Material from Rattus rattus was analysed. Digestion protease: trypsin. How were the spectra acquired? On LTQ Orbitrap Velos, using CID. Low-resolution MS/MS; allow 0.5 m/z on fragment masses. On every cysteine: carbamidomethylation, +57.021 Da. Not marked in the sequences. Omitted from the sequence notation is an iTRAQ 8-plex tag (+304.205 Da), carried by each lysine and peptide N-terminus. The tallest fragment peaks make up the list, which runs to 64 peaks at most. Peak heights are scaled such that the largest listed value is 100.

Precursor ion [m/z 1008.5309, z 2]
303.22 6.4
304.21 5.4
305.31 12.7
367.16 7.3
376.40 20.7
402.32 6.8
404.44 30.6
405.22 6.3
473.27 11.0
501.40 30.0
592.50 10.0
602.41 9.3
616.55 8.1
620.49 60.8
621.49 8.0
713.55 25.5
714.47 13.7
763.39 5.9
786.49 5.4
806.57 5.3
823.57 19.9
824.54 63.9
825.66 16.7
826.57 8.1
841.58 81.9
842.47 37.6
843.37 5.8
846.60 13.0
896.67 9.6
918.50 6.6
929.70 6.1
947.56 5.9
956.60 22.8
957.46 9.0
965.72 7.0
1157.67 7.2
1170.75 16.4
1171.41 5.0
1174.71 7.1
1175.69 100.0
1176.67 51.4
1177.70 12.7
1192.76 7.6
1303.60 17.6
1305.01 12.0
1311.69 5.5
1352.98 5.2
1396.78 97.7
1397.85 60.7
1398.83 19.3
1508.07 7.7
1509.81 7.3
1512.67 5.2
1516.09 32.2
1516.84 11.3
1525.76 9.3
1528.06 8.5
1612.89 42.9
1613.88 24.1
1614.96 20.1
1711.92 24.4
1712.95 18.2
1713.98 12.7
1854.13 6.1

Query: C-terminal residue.
Arginine, i.e. R.

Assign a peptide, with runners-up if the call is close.
VSEPETIDQPDVVQR, very strong

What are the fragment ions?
{"y2": 303.22, "a1": 376.40, "y3": 402.32, "b1": 404.44, "y4": 501.40, "a3": 592.50, "b3-H2O": 602.41, "y5": 616.55, "b3": 620.49, "b3 isotope": 621.49, "y6": 713.55, "y6 isotope": 714.47, "y13^2": 763.39, "y7-H2O": 823.57, "y7-NH3": 824.54, "y7-NH3 isotope": 825.66, "y7": 841.58, "y7 isotope": 842.47, "b5": 846.60, "b6-H2O": 929.70, "b6": 947.56, "y8": 956.60, "y8 isotope": 957.46, "b8-H2O": 1157.67, "y10": 1170.75, "b8": 1175.69, "b8 isotope": 1176.67, "y12": 1396.78, "y12 isotope": 1397.85, "y13": 1525.76, "y14": 1612.89, "y14 isotope": 1613.88, "b12": 1614.96}